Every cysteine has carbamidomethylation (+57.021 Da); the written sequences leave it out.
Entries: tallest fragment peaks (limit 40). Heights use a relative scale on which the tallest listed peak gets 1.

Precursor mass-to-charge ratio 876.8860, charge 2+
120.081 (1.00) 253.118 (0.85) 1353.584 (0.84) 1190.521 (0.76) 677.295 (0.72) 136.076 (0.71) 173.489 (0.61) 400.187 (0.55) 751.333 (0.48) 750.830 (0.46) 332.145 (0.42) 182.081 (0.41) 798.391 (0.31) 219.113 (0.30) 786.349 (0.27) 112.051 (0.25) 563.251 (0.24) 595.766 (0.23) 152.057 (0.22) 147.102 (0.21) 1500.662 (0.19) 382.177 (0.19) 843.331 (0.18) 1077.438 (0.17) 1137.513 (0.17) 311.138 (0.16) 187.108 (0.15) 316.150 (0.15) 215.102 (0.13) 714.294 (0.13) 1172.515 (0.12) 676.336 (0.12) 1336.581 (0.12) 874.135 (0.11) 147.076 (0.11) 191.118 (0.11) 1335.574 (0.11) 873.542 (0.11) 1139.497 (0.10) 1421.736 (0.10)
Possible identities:
- DVTGPDEESFLYFAY | near certain
Precursor error: +0.5 ppm | Intensity explained: 61% | Bond coverage: 9 of 14 | Protein: Gamma-glutamylcyclotransferase (GGCT, O75223) | Location: 8-22 | Organism: Homo sapiens | Peptide ends: one end was not made by the enzyme | Residues the ladder does not order: D1-V2, G4-E7, S9-F10
Explained peaks: 120.081 [Imm-F], 136.076 [Imm-Y], 182.081 [y1], 187.108 [a2], 191.118 [int. FA-28], 215.102 [b2], 219.113 [int. FA], 253.118 [y2], 311.138 [int. YF], 316.150 [b3], 382.177 [y3-18], 400.187 [y3], 563.251 [y4], 676.336 [y5], 714.294 [b7], 843.331 [b8], 1077.438 [b10], 1172.515 [b11-18], 1190.521 [b11], 1335.574 [b12-18], 1336.581 [b12-18+i], 1353.584 [b12], 1500.662 [b13]

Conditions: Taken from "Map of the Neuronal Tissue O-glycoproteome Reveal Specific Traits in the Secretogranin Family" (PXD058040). The origin of the sample is Homo sapiens. Sample details: strain: SH-SY5Y; material: conditioned culture medium (secretome); genotype: wild type; medium: serum-free RPMI. Digestion of the proteins employed trypsin. Peptides were fragmented with HCD and the spectra were recorded on Orbitrap Fusion.